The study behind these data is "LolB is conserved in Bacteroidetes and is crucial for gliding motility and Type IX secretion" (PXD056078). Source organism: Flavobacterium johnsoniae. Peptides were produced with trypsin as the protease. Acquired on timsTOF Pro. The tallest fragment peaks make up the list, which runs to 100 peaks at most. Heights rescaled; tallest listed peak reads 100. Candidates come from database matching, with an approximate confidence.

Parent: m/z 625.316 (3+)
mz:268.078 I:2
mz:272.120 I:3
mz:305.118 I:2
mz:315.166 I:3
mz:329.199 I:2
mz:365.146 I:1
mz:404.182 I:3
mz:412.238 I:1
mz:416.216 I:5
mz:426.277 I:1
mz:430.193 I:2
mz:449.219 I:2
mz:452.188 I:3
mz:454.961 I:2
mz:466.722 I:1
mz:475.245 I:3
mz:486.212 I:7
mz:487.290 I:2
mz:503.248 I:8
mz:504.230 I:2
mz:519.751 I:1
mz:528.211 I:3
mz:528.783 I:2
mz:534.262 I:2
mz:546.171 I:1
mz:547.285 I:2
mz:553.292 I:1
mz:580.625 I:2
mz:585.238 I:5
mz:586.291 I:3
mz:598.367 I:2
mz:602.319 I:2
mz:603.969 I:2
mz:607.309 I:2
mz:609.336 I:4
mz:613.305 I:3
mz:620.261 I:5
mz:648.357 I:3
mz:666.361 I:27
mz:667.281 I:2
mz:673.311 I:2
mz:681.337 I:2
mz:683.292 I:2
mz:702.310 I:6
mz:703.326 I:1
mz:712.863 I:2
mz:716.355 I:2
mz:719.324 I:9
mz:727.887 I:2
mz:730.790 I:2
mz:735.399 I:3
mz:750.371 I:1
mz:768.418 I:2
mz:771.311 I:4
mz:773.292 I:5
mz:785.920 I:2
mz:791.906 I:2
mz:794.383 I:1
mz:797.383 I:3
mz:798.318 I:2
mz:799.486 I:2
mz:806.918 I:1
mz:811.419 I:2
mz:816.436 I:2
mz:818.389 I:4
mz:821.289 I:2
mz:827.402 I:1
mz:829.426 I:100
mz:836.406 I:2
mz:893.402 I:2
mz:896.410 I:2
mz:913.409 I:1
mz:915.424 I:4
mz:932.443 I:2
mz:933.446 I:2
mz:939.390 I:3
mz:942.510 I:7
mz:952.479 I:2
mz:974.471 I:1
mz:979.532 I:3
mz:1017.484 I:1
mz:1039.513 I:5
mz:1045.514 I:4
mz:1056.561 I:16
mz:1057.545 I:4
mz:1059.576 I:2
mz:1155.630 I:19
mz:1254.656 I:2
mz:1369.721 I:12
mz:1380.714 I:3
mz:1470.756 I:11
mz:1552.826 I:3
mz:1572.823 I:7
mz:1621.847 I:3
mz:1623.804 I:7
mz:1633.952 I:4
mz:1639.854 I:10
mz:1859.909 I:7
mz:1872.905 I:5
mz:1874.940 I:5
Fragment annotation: 315.166 int(TNV); 404.182 int(STTN); 416.216 int(TTNV); 426.277 int(VVNI); 528.783 y8++; 553.292 y14+++; 609.336 y4; 620.261 b6; 666.361 y5; 702.310 b7-NH3; 719.324 b7; 735.399 y12++; 785.920 y13++; 818.389 b8; 829.426 y6; 915.424 b9-NH3; 932.443 b9; 942.510 y7; 1039.513 y8-NH3; 1045.514 b10; 1056.561 y8; 1155.630 y9; 1552.826 y13-H2O; 1639.854 y14-H2O
Sequence: SESTTNVVNIYGNYK(cam)K (moderate, 65%); SESTTNVVNIYGNYKK(cam) (very low, 5%)
These differ only in where the modification sits.
Precursor neutral mass: 1872.926 Da